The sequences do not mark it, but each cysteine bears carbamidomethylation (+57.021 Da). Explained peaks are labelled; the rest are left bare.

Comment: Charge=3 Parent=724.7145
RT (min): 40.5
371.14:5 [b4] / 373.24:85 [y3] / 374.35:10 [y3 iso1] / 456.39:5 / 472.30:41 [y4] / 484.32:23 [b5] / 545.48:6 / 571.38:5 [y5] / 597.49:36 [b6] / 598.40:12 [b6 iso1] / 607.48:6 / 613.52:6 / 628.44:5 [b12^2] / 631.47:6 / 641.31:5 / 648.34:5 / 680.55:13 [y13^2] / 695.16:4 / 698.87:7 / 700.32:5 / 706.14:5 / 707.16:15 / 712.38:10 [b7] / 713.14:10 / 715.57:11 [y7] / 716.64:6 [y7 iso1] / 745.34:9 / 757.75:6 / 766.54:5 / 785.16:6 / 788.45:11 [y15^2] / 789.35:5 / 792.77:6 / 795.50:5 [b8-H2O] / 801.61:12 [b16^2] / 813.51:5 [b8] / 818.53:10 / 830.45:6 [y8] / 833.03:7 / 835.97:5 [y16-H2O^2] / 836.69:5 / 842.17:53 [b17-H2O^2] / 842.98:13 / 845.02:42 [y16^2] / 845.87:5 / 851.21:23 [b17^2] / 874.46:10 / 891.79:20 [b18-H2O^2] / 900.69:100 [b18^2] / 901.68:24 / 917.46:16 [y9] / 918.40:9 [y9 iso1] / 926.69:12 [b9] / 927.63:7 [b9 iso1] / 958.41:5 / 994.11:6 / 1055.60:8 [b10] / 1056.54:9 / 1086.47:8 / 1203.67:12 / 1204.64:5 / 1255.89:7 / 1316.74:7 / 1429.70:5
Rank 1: GAELLIDTLESLSDGSVVPEK (99%)
PTMs: none | Monoisotopic mass: 2171.1209 Da | Explained intensity: 70% | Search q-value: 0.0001 | From protein: Methionyl-tRNA formyltransferase (fmt, A0ABT5ULJ6) | Location: 175-195 | Taxon: Eubacterium limosum | Measured neutral mass: 2171.122 Da

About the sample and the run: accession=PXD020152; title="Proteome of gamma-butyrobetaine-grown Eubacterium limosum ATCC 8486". The sample derives from Eubacterium limosum. Proteome of Eubacterium limosum grown on gamma-butyrobetaine to identify enzymes for its demethylation. Four biological replicate cultures were analyzed; comparison to lactate-grown cells comes from earlier datasets. Sample conditions: strain: ATCC 8486; genome: CP019962.1; material: cells; treatment: gamma-butyrobetaine as growth substrate; dose: 50 mM; medium: defined anaerobic low salt medium. Cleavage enzyme: trypsin. Acquisition instrument: Orbitrap Fusion. The fragment scans are low resolution (about ±0.5 m/z).